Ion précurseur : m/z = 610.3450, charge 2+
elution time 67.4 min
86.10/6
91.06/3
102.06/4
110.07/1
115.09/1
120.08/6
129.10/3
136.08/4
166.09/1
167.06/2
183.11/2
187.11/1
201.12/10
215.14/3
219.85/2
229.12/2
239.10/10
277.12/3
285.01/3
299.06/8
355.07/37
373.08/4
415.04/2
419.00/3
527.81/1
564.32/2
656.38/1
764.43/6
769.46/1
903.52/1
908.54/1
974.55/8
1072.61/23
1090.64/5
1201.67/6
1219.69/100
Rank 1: EVARSILREF, almost certain, 99%
Modified residues: none
Chemical formula: C54H90N16O16
Theoretical neutral mass: 1218.6721 Da
Bond coverage: 6 of 9
Protein: E3 ubiquitin-protein ligase CBL-B (CBLB, Q13191)
Taxon: Homo sapiens
Neutral mass: 1218.675 Da
Residues the ladder does not order: A3-R4, S5-I6, R8-E9
Annotation:
y1 +F 166.09
y4 +LRE 564.32
y6 +SI 764.43
y9 +VAR 1090.64
b2 +EV 229.12
b6 656.38
b7 +L 769.46
b9^2 +RE 527.81
y2-H2O 277.12
y7-NH3 903.52
y8-NH3 974.55
b8-NH3 908.54
a1 102.06
a2 201.12
parent 1219.69
imm(L/I) 86.10
imm(F) 120.08

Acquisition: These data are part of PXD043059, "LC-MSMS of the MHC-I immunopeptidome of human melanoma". The origin of the sample is Homo sapiens. Sample conditions: extract: MHC class I immunoprecipitated peptides. A protease was not used on the sample before the peptides were measured. MS/MS acquired on orbitrap.